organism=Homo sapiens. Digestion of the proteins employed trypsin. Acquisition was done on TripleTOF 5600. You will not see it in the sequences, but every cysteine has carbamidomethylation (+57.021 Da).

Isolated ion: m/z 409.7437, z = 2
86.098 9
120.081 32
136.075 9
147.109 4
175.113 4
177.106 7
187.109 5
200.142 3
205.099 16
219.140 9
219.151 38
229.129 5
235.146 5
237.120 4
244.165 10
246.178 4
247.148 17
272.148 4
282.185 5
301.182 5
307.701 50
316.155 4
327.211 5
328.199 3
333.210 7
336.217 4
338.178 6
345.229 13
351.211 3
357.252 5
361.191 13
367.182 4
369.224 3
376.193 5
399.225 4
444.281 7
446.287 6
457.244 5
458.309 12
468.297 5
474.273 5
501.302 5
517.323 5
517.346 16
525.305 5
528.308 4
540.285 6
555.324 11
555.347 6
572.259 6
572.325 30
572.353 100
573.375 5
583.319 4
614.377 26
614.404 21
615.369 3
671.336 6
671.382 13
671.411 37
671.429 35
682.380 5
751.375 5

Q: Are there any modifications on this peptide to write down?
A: Modifications to report: none.

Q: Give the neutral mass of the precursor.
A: That works out to 817.473 Da: (m/z − 1.00728) × 2.

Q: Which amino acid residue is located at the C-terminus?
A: The residue is arginine (R).

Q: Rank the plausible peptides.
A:
1. FVNLVAR, probability 0.90

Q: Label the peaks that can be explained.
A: 86.098 (imm. L/I) | 120.081 (imm. F) | 219.151 (a2) | 229.129 (y2-NH3) | 247.148 (b2) | 328.199 (y3-NH3) | 336.217 (y6^2) | 345.229 (y3) | 361.191 (b3) | 457.244 (b4-NH3) | 458.309 (y4) | 474.273 (b4) | 555.324 (b5-H2O) | 572.353 (y5) | 671.411 (y6)

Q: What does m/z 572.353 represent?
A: m/z 572.353 is assigned as y5, that is, the last 5 residues (NLVAR), charge 1+.